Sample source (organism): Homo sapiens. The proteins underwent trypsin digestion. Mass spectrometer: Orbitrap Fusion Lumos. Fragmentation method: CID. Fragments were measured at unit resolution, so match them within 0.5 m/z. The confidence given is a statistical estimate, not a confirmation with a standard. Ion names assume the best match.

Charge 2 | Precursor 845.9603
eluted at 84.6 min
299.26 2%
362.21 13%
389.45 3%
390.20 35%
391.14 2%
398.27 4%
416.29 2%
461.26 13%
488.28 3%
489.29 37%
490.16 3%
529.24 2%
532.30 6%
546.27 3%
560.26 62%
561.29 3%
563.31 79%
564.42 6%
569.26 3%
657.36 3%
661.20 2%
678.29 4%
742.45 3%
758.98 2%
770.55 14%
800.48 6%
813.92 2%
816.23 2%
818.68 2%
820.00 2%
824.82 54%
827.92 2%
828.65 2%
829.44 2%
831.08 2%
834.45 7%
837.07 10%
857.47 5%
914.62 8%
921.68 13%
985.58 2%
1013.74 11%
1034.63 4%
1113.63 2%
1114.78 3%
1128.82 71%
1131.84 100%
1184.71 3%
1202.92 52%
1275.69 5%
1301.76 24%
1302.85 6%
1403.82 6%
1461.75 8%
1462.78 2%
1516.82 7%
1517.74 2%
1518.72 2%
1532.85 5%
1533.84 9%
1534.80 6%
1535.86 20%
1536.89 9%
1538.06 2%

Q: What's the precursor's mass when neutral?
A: Taking the proton mass 1.00728 off the m/z and then multiplying by 2 gives 1689.906 Da.

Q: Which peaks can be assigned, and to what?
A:
1131.84 y10
563.31 y4
1128.82 b9
560.26 b3
1202.92 y11
489.29 b2
390.20 b1
1301.76 y12
770.55 b5
461.26 a2
921.68 y8
362.21 a1
1013.74 b8
837.07 precursor-H2O^2
914.62 b7
834.45 y7
1516.82 b12
564.42 y4 iso1
1302.85 y12 iso1
532.30 a3
1403.82 b11
1275.69 b10
857.47 b6
1034.63 y9
678.29 y5
398.27 y3-H2O
561.29 b3 iso1
742.45 a5
546.27 y4-NH3
1184.71 y11-H2O
490.16 b2 iso1
389.45 y6^2
657.36 b4
1114.78 y10-NH3
391.14 b1 iso1
1113.63 y10-H2O
1517.74 b12 iso1
416.29 y3

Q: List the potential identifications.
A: [+229.1629]-C[+57.0215]VAPLSGVDFQLR
Chance of being right: 99%

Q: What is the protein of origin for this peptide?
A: Alpha-1B-glycoprotein (A1BG, P04217), residues 232 to 244.

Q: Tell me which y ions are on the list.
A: y3, y4, y5, y6, y7, y8, y9, y10, y11 and y12.